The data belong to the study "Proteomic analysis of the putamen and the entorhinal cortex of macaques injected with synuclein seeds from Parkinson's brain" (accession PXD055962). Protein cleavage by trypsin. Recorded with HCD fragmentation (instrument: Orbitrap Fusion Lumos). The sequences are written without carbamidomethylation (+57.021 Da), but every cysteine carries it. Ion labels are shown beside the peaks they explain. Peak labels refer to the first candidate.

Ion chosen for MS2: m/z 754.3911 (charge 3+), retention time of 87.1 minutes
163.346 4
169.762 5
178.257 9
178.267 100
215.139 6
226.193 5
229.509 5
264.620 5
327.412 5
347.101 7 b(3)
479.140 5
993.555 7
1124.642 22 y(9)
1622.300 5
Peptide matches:
- ACDYITSNVLPLLLEQFHK - 60%
Measured neutral mass: 2260.151 Da